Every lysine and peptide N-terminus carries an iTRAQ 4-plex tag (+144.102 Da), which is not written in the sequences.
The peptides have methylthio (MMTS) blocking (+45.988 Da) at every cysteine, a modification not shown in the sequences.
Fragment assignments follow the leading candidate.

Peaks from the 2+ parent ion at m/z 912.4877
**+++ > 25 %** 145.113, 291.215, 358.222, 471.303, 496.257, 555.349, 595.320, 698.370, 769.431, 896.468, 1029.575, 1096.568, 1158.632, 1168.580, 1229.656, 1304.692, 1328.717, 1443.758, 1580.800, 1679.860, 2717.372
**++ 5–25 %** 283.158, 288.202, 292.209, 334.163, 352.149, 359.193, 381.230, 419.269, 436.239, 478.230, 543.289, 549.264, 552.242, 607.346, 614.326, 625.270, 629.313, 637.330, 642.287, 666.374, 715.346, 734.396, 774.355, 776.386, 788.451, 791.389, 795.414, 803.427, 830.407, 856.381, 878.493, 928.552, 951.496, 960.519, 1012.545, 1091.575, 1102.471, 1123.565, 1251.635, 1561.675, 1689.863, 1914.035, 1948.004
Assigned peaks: 928.552 y8, 1029.575 y9, 1158.632 y10, 1229.656 y11, 1328.717 y12, 1443.758 y13, 1580.800 y14, 381.230 b2, 496.257 b3, 595.320 b4, 666.374 b5, 795.414 b6, 896.468 b7, 1123.565 b9, 1012.545 y9-NH3
Sequence: VHDVAETVQALGVWR (very high)
Monoisotopic mass: 1822.9812 Da; Bond coverage: 8 of 14; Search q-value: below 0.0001; Species: Acidithiobacillus ferrooxidans; Observed mass: 1822.961 Da; Order not fixed by the main ion series: V8-Q9, A10-R15

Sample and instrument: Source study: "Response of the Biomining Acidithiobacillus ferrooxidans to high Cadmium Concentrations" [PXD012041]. The sample analysed here came from Acidithiobacillus ferrooxidans ATCC 53993. Cells washed, sonicated; proteins precipitated, reduced (TCEP), alkylated (MMTS), trypsin-digested, iTRAQ 4-plex labelled (114 control, 115 adapted 100 mM CdSO4, 116 75 mM CdSO4 shock), pooled; nanoLC C18 250 min gradient, TripleTOF 5600 IDA. Sample conditions: strain: ATCC 53993; material: cells; itraq mix: control (114), adapted to 100 mM CdSO4 (115), 60 min shock in 75 mM CdSO4 (116). Proteolysis: trypsin. Data were collected on TripleTOF 5600.